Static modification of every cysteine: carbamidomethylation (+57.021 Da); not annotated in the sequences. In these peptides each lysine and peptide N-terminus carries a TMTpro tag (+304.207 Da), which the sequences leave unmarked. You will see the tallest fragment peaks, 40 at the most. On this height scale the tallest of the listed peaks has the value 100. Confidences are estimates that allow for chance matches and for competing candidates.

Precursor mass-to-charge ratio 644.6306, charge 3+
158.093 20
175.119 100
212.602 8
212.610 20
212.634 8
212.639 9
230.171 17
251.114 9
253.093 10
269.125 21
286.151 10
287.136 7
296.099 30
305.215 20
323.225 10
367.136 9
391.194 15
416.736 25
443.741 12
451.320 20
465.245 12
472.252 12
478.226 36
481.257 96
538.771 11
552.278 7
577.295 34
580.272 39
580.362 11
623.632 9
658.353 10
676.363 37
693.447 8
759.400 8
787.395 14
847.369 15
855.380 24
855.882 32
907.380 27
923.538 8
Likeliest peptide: CDM[Oxidation]EDERVVSSER
Probability correct: 99%
Next best: none in contention
Bonds covered: 10 of 12 | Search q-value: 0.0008 | Protein match: Ras-related protein Rab-3A (Rab3a, P63012) | Protein positions: 137-149 | Protein's organism: Rattus norvegicus
Ion assignments:
- 158.09: y1-NH3+
- 175.12: y1+
- 286.15: y2-H2O+
- 287.14: y2-NH3+
- 305.22: whole tag
- 391.19: y3+
- 416.74: y7++
- 465.25: b1+
- 472.25: y8-H2O++
- 478.23: y4+
- 481.26: y8++
- 538.77: y9++
- 552.28: a2+
- 577.30: y5+
- 580.27: b2+
- 658.35: y6-H2O+
- 676.36: y6+
- 907.38: b5-CH4SO+

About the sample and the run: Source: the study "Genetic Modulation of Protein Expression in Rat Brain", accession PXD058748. The sample originates from Rattus norvegicus. Experimental condition: material: whole brain. The peptides come from proteins digested with trypsin. The measurements used Orbitrap Fusion as the mass spectrometer and HCD for fragmentation.